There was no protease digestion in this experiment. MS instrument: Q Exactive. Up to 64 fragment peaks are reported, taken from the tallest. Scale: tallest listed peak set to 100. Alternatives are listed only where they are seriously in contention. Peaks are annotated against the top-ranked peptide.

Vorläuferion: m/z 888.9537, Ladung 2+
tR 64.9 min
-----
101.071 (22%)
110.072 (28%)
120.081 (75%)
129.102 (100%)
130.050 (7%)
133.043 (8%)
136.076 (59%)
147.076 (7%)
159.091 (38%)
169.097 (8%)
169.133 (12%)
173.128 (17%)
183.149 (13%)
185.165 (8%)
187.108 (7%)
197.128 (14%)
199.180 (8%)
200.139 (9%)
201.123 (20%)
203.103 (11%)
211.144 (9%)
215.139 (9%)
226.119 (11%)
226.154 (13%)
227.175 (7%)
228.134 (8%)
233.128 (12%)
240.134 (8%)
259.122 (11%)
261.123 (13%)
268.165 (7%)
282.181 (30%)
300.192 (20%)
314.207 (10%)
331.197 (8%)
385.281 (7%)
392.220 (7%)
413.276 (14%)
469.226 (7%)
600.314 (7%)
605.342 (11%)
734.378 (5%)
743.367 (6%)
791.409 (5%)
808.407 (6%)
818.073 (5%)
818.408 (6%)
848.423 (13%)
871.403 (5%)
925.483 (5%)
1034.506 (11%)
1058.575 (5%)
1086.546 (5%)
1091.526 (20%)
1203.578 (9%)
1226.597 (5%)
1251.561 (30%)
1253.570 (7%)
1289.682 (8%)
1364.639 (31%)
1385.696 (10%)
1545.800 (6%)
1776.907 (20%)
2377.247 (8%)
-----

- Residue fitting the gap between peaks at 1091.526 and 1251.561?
  The two peaks differ by 160.035; this matches cysteine (C) with carbamidomethylation, residue mass 160.031.

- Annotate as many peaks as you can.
  392.220 y3 +PYL, 605.342 y5 +GR, 734.378 y6 +E, 848.423 y7 +N, 1034.506 y8 +W, 1091.526 y9 +G, 1251.561 y10 +C(cam), 1364.639 y11 +I, 187.108 b2 +VS, 300.192 b3 +L, 413.276 b4 +L, 1385.696 b12, 169.097 b2-H2O, 282.181 b3-H2O, 385.281 a4, 1776.907 parent, 314.207 internal SLL, 133.043 Imm-C(cam), 136.076 Imm-Y, 159.091 Imm-W

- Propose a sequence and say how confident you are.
  VSLLIC(cam)GWNEGRPYL
Estimated confidence: fairly high, 90%

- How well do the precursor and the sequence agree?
  m/z (calc) = 888.9587; error = -5.6 ppm.